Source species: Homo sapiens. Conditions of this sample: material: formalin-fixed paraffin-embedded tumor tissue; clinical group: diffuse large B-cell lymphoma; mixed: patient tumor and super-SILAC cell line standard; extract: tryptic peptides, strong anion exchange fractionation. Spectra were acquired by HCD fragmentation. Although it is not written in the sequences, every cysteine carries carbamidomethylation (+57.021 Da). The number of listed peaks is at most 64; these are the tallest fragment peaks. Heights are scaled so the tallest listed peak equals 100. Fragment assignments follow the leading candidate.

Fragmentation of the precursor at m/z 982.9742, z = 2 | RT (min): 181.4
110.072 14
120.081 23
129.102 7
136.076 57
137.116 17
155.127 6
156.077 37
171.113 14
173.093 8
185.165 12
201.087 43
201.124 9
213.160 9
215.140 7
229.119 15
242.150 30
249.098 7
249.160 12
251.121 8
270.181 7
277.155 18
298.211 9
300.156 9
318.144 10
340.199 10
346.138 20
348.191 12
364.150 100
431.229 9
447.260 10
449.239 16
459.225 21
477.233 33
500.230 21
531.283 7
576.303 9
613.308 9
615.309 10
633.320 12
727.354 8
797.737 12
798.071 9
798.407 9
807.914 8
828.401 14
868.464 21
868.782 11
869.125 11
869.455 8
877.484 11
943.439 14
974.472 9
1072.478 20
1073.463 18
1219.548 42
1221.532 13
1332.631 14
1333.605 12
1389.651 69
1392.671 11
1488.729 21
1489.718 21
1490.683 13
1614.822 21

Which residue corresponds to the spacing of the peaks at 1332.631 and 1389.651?
The gap comes to 57.020. The residue that fits is glycine (G), residue mass 57.021.

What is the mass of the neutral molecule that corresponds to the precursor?
It is 1963.934 Da, since (m/z − 1.00728) × 2 gives that value.

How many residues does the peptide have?
17 residues.

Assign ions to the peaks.
110.072: H immonium | 120.081: F immonium | 136.076: Y immonium | 156.077: y1 | 171.113: int GL | 173.093: a2 | 185.165: int LV-CO | 201.087: b2 | 213.160: int LV | 249.160: int YL-CO | 270.181: int LVG | 277.155: int YL | 340.199: y3 | 346.138: b3-H2O | 348.191: int AYL | 364.150: b3 | 447.260: int AYLV | 449.239: a4 | 459.225: b4-H2O | 477.233: b4 | 500.230: y4 | 576.303: b5 | 613.308: y5 | 615.309: b6-H2O | 633.320: b6 | 727.354: y6 | 828.401: y7 | 943.439: y8 | 974.472: prec-NH3 2+ | 1072.478: y9 | 1219.548: y10 | 1332.631: y11 | 1389.651: y12 | 1488.729: y13

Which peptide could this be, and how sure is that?
1. EAYLVGLFEDTNLCAIH (confident)

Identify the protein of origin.
Histone H3.3 (H3-3A, P84243), residues 98 to 114; the same sequence is also encoded elsewhere (other genes: 3).

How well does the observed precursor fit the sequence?
Since the calculated m/z is 982.9748, the error works out to -0.6 ppm.

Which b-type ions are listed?
b2, b3, b4, b5 and b6.

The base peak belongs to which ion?
m/z 364.150 corresponds to b3, i.e. the first 3 residues (EAY), charge 1+.